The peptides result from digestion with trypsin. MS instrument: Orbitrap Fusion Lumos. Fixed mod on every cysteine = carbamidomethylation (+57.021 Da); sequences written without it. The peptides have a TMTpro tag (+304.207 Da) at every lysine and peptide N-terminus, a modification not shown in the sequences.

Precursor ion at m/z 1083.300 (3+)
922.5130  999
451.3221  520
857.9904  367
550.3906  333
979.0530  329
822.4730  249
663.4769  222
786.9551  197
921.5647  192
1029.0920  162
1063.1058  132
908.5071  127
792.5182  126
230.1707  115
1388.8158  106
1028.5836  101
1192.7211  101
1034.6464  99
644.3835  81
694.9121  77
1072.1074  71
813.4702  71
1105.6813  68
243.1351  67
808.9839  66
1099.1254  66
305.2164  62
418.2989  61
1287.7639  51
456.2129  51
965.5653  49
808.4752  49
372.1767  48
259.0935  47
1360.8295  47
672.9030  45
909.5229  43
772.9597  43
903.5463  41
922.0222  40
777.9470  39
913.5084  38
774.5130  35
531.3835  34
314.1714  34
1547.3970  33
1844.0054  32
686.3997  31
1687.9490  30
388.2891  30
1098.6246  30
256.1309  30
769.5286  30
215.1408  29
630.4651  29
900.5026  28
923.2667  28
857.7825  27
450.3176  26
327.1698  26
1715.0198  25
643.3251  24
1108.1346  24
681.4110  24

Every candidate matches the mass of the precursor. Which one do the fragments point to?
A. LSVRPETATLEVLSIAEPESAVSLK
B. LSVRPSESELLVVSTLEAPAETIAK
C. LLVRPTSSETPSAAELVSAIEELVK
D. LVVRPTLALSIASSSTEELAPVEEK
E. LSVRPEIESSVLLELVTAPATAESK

Best fit: C

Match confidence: almost certain
Explained peaks: int. EL-CO (215.1408), int. EL (243.1351), int. PSA (256.1309), int. EE (259.0935), cleaved tag (305.2164), int. AEL (314.1714), int. PSAA (327.1698), int. IEE (372.1767), b1 (418.2989), y1 (451.3221), int. PSAAE (456.2129), b2 (531.3835), y2 (550.3906), b9++ (644.3835), y3 (663.4769), b10-NH3++ (686.3997), b10++ (694.9121), b4-NH3 (769.5286), y4-H2O (774.5130), b12-H2O++ (777.9470), b12++ (786.9551), y4 (792.5182), b13-H2O++ (813.4702), b13++ (822.4730), b14++ (857.9904), y5-H2O (903.5463), b15-H2O++ (913.5084), y5 (921.5647), y15-NH3++ (922.0222), b15++ (922.5130), b16++ (979.0530), b17++ (1028.5836), b17++ iso1 (1029.0920), y6 (1034.6464), b18-H2O++ (1063.1058), b18++ (1072.1074), b19-H2O++ (1098.6246), b19-NH3++ (1099.1254), y7 (1105.6813), y8 (1192.7211), b9 (1287.7639), b10 (1388.8158), b15 (1844.0054)